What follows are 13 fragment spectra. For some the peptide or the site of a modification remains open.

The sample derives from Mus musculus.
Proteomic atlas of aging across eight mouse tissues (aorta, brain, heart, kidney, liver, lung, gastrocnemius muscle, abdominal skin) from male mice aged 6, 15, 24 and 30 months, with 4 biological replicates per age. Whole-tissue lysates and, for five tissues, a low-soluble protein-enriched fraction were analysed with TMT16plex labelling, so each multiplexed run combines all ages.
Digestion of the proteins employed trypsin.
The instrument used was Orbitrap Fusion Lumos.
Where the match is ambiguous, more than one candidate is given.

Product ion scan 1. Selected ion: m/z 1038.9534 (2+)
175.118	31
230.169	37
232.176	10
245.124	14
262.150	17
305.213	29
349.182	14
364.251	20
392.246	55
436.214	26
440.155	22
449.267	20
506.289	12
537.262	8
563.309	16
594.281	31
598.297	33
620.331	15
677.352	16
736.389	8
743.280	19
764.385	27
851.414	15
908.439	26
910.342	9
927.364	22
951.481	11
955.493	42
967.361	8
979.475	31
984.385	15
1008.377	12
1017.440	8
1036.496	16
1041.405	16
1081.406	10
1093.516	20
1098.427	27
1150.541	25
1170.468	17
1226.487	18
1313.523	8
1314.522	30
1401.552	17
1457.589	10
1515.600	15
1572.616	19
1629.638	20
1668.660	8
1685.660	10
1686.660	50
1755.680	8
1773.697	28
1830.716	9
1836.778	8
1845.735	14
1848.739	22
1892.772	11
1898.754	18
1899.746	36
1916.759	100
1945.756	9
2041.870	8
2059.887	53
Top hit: [+304.2071]-SGGGGGSSGAGGGPSC[+45.9877]GTSSSR
Confidence in the match: 90%
Neutral mass: 2075.892 Da
Peak assignments: {"392.246": "b1", "979.475": "b10", "175.118": "y1", "594.281": "y6", "305.213": "intact tag", "1098.427": "y12", "764.385": "b7", "908.439": "b9", "436.214": "y4", "1150.541": "b13", "927.364": "y9", "1093.516": "b12", "449.267": "b2", "364.251": "a1", "743.280": "y7", "1226.487": "y14", "262.150": "y2", "677.352": "b6", "1036.496": "b11", "563.309": "b4", "1041.405": "y11", "620.331": "b5", "984.385": "y10", "851.414": "b8", "349.182": "y3", "245.124": "y2-NH3", "506.289": "b3", "951.481": "a10", "1081.406": "y12-NH3", "1685.660": "y21", "910.342": "y9-NH3", "967.361": "y10-NH3", "1313.523": "y15", "537.262": "y5", "736.389": "a7"}

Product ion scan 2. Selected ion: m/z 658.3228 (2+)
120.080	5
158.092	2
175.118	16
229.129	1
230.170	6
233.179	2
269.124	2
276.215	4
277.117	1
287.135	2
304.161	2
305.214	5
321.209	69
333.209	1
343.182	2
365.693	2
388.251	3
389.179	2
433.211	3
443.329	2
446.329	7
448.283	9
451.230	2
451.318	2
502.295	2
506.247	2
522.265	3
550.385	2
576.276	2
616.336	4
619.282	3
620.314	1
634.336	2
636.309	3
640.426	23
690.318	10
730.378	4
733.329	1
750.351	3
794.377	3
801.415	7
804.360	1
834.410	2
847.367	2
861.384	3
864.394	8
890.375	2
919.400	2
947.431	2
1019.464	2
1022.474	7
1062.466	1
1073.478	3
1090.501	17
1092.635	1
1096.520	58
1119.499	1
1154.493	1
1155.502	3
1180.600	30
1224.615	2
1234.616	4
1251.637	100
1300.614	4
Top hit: (tmtpro)-M(ox)NNNAFER
Confidence in the match: 90%
Backbone bonds with an ion: 7 of 7
Neutral mass: 1314.631 Da
Order not fixed by the main ion series: none
Peak assignments: {"175.118": "y1", "864.394": "y7", "801.415": "b5-CH4SO", "120.080": "imm. F", "305.214": "intact tag", "730.378": "b4-CH4SO", "616.336": "b3-CH4SO", "794.377": "b4", "522.265": "y4", "619.282": "y5-NH3", "636.309": "y5", "750.351": "y6", "287.135": "y2-NH3", "158.092": "y1-NH3", "847.367": "y7-NH3", "304.161": "y2", "451.230": "y3", "502.295": "b2-CH4SO", "733.329": "y6-NH3"}

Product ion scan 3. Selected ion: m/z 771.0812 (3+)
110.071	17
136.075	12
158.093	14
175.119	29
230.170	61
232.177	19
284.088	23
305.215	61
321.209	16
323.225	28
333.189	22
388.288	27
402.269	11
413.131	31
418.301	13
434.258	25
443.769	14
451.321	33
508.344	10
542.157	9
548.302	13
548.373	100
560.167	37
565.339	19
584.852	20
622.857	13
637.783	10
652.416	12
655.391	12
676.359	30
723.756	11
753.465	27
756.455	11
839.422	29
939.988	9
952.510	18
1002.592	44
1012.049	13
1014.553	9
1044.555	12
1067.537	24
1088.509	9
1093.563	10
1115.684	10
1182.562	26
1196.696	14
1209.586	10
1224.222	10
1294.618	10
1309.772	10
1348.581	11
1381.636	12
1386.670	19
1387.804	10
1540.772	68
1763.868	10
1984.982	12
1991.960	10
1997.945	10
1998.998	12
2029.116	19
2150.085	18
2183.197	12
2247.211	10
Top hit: [+304.2071]-ENQYLDDC[+45.9877]K[+304.2071]PK[+304.2071]
Confidence in the match: 90%
Neutral mass: 2310.222 Da
Peak assignments: {"548.373": "y2", "305.215": "intact tag", "451.321": "y1", "676.359": "b3", "839.422": "b4", "1182.562": "b7", "434.258": "b1", "1067.537": "b6", "565.339": "y4²⁺", "952.510": "b5", "548.302": "b2", "622.857": "y5²⁺", "136.075": "imm. Y", "1763.868": "b9"}

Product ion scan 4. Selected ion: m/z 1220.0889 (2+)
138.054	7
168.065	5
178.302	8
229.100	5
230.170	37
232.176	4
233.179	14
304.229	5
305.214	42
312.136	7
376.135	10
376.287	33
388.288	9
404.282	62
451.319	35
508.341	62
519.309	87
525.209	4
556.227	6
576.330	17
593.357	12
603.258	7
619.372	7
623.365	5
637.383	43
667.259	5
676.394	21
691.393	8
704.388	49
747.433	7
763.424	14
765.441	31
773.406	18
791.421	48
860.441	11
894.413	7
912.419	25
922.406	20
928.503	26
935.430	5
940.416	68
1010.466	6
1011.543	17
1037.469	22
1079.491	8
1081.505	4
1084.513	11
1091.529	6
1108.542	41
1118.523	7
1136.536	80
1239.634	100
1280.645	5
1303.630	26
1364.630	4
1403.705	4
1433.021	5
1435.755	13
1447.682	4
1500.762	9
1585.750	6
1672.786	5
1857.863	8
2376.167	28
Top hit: [+304.2071]-VDGQSC[+45.9877]PVPMM[+15.9949]YQEGK[+304.2071]
Confidence in the match: 80%
Not ruled out: [+304.2071]-VDGQSC[+45.9877]PVPM[+15.9949]MYQEGK[+304.2071] (10%)
The peaks do not settle the modification site.
Neutral mass: 2438.163 Da
Peak assignments (first sequence): {"1239.634": "y8-CH4SO", "519.309": "b2", "1136.536": "b8", "940.416": "b6", "508.341": "y2", "404.282": "b1", "704.388": "b4", "791.421": "b5", "637.383": "y3", "305.214": "intact tag", "1108.542": "a8", "451.319": "y1", "376.287": "a1", "765.441": "y4", "928.503": "y5", "1303.630": "y8", "912.419": "a6", "1037.469": "b7", "676.394": "a4", "922.406": "b6-H2O", "773.406": "b5-H2O", "1011.543": "y6-CH4SO", "576.330": "b3", "763.424": "a5", "1435.755": "y10-CH4SO", "376.135": "int(PMM[+15.9949])", "619.372": "y3-H2O", "747.433": "y4-H2O", "1118.523": "b8-H2O", "229.100": "int(PM)", "667.259": "int(PMM[+15.9949]YQ)", "1364.630": "b10"}

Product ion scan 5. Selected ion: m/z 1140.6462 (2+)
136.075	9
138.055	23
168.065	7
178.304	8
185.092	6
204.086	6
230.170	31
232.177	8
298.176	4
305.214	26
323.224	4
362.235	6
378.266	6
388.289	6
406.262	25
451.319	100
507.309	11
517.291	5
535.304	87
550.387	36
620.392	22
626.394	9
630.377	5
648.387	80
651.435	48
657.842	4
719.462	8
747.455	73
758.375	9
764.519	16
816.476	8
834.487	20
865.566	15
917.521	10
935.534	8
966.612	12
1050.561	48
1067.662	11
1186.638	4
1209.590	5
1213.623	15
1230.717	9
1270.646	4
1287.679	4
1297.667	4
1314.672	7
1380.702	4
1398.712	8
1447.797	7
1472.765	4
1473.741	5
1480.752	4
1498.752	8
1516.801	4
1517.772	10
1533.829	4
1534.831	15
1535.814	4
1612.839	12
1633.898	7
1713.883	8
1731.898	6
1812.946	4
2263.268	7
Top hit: (tmtpro)-TEIVSTDYTTTLTVK(tmtpro)
Confidence in the match: 99%
Backbone bonds with an ion: 14 of 14
Neutral mass: 2279.278 Da
Order not fixed by the main ion series: none
Peak assignments: {"451.319": "y1", "535.304": "b2", "648.387": "b3", "747.455": "b4", "1050.561": "b7", "651.435": "y3", "550.387": "y2", "305.214": "intact tag", "406.262": "b1", "620.392": "a3", "834.487": "b5", "764.519": "y4", "1213.623": "b8", "865.566": "y5", "966.612": "y6", "507.309": "a2", "1067.662": "y7", "917.521": "b6-H2O", "1230.717": "y8", "136.075": "imm. Y", "935.534": "b6", "816.476": "b5-H2O", "719.462": "a4", "1498.752": "b11-H2O", "1314.672": "b9", "378.266": "a1", "517.291": "b2-H2O", "630.377": "b3-H2O", "1533.829": "y11", "1516.801": "y11-NH3"}

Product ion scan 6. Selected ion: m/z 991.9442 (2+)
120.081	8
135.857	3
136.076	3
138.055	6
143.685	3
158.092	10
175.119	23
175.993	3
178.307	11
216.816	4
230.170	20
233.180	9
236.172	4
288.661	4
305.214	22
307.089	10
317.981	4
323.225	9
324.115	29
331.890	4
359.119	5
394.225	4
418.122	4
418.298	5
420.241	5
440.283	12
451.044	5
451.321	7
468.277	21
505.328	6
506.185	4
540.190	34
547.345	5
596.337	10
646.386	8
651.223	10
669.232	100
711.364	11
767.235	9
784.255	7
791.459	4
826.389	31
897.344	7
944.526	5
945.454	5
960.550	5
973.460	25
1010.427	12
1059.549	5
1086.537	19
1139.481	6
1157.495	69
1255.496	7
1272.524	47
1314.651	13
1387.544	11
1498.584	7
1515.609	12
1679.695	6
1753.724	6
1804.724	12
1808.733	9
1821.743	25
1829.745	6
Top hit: [+304.2071]-YQDDFLLDESEC[+45.9877]R
Confidence in the match: 90%
Neutral mass: 1981.874 Da
Peak assignments: {"669.232": "y5", "1157.495": "y9", "1272.524": "y10", "540.190": "y4", "826.389": "b4", "324.115": "y2", "973.460": "b5", "175.119": "y1", "305.214": "intact tag", "468.277": "b1", "1086.537": "b6", "1314.651": "b8", "1515.609": "y12", "440.283": "a1", "1010.427": "y8", "1387.544": "y11", "711.364": "b3", "158.092": "y1-NH3", "651.223": "y5-H2O", "307.089": "y2-NH3", "596.337": "b2", "767.235": "y6-NH3", "120.081": "imm. F", "1498.584": "y12-NH3", "1255.496": "y10-NH3", "897.344": "y7", "784.255": "y6", "1139.481": "y9-H2O", "359.119": "int(QDD)", "506.185": "int(QDDF)", "136.076": "imm. Y"}

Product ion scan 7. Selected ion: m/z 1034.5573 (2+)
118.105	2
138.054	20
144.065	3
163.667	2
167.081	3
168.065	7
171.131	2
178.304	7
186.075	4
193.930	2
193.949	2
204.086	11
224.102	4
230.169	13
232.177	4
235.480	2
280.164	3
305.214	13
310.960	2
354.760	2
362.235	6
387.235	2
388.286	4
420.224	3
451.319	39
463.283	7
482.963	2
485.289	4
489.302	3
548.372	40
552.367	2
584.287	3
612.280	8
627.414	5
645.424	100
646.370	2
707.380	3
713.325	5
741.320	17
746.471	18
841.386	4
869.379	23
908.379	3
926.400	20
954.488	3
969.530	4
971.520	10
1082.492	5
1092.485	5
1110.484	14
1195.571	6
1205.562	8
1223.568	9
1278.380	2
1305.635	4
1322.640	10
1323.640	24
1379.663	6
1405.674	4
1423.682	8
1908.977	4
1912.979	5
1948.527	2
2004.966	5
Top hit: [+304.2071]-GTC[+45.9877]EQGPSIVTPPK[+304.2071]
Confidence in the match: 90%
Neutral mass: 2067.100 Da
Peak assignments: {"645.424": "y3", "548.372": "y2", "451.319": "y1", "869.379": "b5", "926.400": "b6", "746.471": "y4", "741.320": "b4", "1110.484": "b8", "305.214": "intact tag", "1322.640": "b10", "1223.568": "b9", "1205.562": "b9-H2O", "612.280": "b3", "1423.682": "b11", "463.283": "b2", "362.235": "b1", "1195.571": "a9", "1082.492": "a8", "627.414": "y3-H2O", "713.325": "a4", "841.386": "a5", "1405.674": "b11-H2O", "584.287": "a3"}

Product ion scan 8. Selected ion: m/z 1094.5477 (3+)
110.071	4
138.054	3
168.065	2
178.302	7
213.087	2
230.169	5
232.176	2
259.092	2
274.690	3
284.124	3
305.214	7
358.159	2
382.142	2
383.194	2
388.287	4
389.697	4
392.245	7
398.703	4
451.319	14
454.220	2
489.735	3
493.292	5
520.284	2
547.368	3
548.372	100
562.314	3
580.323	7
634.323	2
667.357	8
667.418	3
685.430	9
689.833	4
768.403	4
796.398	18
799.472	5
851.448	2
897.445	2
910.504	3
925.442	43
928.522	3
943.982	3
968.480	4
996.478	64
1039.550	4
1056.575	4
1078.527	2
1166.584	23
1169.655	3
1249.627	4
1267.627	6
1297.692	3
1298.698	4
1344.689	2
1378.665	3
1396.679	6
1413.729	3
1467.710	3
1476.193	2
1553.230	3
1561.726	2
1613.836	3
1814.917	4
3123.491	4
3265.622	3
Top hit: (tmtpro)-STSSEEAVATEAGGSSLDELQENHPK(tmtpro)
Confidence in the match: 99%
Backbone bonds with an ion: 21 of 25
Neutral mass: 3280.621 Da
Order not fixed by the main ion series: V8-A9, G13-S15, S16-L17
Peak assignments: {"548.372": "y2", "996.478": "b7", "925.442": "b6", "1166.584": "b9", "796.398": "b5", "451.319": "y1", "685.430": "y3", "667.357": "b4", "580.323": "b3", "305.214": "intact tag", "392.245": "b1", "1267.627": "b10", "1396.679": "b11", "493.292": "b2", "799.472": "y4", "1039.550": "y6-NH3", "768.403": "a5", "1249.627": "b10-H2O", "968.480": "a7", "1298.698": "y8", "1056.575": "y6", "1814.917": "y14", "110.071": "imm. H", "667.418": "y3-H2O", "910.504": "y5-H2O", "1613.836": "y11", "1467.710": "b12", "928.522": "y5", "274.690": "y2²⁺", "1169.655": "y7", "1378.665": "b11-H2O", "1413.729": "y9", "562.314": "b3-H2O", "259.092": "int(EE)", "358.159": "int(LDE)", "897.445": "a6"}

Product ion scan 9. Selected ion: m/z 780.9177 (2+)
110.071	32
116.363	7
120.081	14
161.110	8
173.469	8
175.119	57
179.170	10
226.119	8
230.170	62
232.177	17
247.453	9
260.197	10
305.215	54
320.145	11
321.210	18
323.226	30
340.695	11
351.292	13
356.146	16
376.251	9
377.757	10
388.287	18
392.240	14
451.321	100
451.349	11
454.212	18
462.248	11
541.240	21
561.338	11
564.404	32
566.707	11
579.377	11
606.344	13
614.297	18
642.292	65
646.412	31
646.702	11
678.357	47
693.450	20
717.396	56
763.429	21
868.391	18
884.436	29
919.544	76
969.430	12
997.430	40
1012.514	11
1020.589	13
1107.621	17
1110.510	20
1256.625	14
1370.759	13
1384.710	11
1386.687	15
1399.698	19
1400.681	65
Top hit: [+304.2071]-C[+45.9877]STPEEIK[+304.2071]
Confidence in the match: 90%
Neutral mass: 1559.821 Da
Peak assignments: {"451.321": "y1", "919.544": "y5", "642.292": "b3", "305.215": "intact tag", "997.430": "b6", "564.404": "y2", "541.240": "b2", "693.450": "y3", "1110.510": "b7", "614.297": "a3", "868.391": "b5", "454.212": "b1", "1107.621": "y7", "356.146": "int(PEE)", "1020.589": "y6", "969.430": "a6"}

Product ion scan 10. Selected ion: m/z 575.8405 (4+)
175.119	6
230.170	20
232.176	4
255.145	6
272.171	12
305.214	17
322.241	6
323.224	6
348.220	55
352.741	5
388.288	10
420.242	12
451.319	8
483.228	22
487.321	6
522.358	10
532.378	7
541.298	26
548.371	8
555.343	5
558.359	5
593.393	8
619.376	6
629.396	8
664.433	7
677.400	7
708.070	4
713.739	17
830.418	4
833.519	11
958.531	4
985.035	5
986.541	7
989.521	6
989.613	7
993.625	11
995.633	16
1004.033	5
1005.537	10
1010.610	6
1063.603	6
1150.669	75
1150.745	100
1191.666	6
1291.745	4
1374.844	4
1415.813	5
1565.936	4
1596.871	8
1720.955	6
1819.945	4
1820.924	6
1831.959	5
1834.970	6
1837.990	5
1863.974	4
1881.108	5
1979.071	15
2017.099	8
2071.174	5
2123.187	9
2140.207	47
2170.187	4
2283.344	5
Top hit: (tmtpro)-DK(tmtpro)GTVQTEEK(tmtpro)PR
Confidence in the match: 90%
Backbone bonds with an ion: 8 of 11
Neutral mass: 2299.333 Da
Order not fixed by the main ion series: K2-T4, T7-E8
Peak assignments: {"1150.669": "precursor²⁺", "305.214": "intact tag", "272.171": "y2", "420.242": "b1", "833.519": "y4", "1596.871": "b9", "619.376": "b6²⁺", "255.145": "y2-NH3", "1191.666": "y7", "175.119": "y1", "1063.603": "y6", "1010.610": "b4", "555.343": "b5²⁺", "352.741": "y3²⁺", "1881.108": "y11"}

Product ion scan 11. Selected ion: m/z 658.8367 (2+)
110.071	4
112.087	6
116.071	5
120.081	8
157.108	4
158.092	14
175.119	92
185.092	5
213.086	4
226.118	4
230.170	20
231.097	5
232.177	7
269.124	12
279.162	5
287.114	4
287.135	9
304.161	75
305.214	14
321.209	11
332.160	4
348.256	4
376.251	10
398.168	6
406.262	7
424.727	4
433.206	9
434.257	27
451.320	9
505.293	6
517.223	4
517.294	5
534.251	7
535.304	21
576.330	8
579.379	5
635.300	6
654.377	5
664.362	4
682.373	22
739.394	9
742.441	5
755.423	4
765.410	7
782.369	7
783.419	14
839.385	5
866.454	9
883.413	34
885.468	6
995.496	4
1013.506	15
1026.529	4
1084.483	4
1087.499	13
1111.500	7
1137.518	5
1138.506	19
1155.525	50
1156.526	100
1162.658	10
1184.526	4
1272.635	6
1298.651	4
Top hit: (tmtpro)-ETFTTEER
Confidence in the match: 99%
Backbone bonds with an ion: 7 of 7
Neutral mass: 1315.659 Da
Order not fixed by the main ion series: none
Peak assignments: {"175.119": "y1", "304.161": "y2", "883.413": "y7", "434.257": "b1", "682.373": "b3", "535.304": "b2", "1013.506": "b6", "158.092": "y1-NH3", "305.214": "intact tag", "783.419": "b4", "866.454": "b5-H2O", "433.206": "y3", "287.135": "y2-NH3", "120.081": "imm. F", "765.410": "b4-H2O", "782.369": "y6", "406.262": "a1", "534.251": "y4", "635.300": "y5", "112.087": "imm. R-NH3", "517.294": "b2-H2O", "231.097": "int(TE)", "654.377": "a3", "157.108": "y1-H2O", "517.223": "y4-NH3", "995.496": "b6-H2O", "213.086": "int(TE-H2O)", "664.362": "b3-H2O", "755.423": "a4"}

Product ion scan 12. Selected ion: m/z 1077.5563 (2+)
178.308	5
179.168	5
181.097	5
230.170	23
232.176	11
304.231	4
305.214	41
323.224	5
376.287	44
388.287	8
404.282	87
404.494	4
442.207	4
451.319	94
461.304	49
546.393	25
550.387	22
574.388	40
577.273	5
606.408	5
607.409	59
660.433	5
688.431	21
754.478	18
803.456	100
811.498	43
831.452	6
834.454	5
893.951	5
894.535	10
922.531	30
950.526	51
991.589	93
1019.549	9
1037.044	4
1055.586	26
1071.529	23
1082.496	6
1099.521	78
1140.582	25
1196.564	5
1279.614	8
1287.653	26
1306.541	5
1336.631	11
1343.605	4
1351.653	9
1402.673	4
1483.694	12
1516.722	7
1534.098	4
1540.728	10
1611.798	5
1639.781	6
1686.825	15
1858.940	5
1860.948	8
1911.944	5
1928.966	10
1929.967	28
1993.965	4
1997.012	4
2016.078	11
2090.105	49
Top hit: [+304.2071]-VGINDFC[+45.9877]PM[+15.9949]GFGVK[+304.2071]
Confidence in the match: 90%
Neutral mass: 2153.098 Da
Peak assignments: {"803.456": "b5", "451.319": "y1", "991.589": "y7-CH4SO", "404.282": "b1", "1099.521": "b7", "607.409": "y3", "950.526": "b6", "461.304": "b2", "376.287": "a1", "811.498": "y5", "305.214": "intact tag", "574.388": "b3", "922.531": "a6", "1055.586": "y7", "1287.653": "y9-CH4SO", "546.393": "a3", "1140.582": "y8-CH4SO", "1071.529": "a7", "550.387": "y2", "688.431": "b4", "754.478": "y4", "1686.825": "y13-CH4SO", "1483.694": "b11-CH4SO", "1336.631": "b10-CH4SO", "1540.728": "b12-CH4SO", "894.535": "y6-CH4SO", "1351.653": "y9", "1279.614": "b9-CH4SO", "1516.722": "y11-CH4SO", "1639.781": "b13-CH4SO", "1082.496": "b7-NH3", "1196.564": "b8", "660.433": "a4", "1402.673": "y10-CH4SO", "1343.605": "b9"}

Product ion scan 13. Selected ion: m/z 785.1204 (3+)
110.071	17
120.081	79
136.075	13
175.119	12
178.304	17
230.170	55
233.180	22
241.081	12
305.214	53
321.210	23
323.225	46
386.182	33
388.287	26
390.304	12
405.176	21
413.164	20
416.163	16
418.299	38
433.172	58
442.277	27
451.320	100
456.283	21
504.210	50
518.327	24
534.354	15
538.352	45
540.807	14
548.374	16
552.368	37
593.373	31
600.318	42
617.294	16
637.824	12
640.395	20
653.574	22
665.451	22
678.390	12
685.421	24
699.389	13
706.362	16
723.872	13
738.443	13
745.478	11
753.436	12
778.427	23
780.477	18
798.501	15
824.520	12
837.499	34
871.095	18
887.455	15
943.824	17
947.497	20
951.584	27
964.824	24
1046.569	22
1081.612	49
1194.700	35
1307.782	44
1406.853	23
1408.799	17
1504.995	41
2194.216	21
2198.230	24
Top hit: [+304.2071]-DNK[+304.2071]DLIVC[+45.9877]LFSK[+304.2071]
Confidence in the match: 90%
Neutral mass: 2352.339 Da
Peak assignments: {"451.320": "y1", "120.081": "imm. F", "305.214": "intact tag", "1081.612": "b4", "538.352": "y2", "1307.782": "b6", "1194.700": "b5", "685.421": "y3", "1406.853": "b7", "778.427": "b8²⁺", "1046.569": "y6", "947.497": "y5", "798.501": "y4"}